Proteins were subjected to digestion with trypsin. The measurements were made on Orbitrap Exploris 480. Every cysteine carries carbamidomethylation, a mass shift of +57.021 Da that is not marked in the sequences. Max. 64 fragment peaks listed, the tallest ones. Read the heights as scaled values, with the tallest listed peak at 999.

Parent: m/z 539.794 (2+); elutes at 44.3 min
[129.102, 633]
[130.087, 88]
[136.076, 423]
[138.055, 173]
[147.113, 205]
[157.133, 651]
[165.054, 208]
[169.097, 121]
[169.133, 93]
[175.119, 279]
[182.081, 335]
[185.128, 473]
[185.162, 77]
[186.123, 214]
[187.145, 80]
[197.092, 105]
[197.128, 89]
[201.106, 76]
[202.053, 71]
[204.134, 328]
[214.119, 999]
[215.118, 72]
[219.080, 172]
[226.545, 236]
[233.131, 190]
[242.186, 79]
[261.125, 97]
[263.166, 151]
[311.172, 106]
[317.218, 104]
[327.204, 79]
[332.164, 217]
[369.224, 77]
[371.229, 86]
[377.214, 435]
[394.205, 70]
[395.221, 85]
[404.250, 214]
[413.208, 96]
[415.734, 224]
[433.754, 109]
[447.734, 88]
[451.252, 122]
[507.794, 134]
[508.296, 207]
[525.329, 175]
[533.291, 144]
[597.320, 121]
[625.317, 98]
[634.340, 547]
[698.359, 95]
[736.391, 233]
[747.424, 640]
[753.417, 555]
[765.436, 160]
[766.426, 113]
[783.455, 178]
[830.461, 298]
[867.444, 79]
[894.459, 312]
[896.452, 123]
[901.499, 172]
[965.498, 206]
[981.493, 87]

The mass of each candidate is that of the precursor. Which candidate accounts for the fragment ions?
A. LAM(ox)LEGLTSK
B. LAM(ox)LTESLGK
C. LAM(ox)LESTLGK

B
Matching b and y ions: 8 for A, 12 for B and 10 for C.

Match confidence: 99%
Peak assignments: 157.133 -> a(2); 747.424 -> y(7); 129.102 -> y(1)-H2O; 634.340 -> y(6); 185.128 -> b(2); 204.134 -> y(2); 894.459 -> y(8); 830.461 -> y(8)-CH4SO; 415.734 -> y(8)-CH4SO 2+; 332.164 -> b(3); 186.123 -> y(2)-H2O; 404.250 -> y(4); 965.498 -> y(9); 147.113 -> y(1); 901.499 -> y(9)-CH4SO; 533.291 -> y(5); 507.794 -> precursor-CH4SO 2+; 317.218 -> y(3); 447.734 -> y(8) 2+; 130.087 -> y(1)-NH3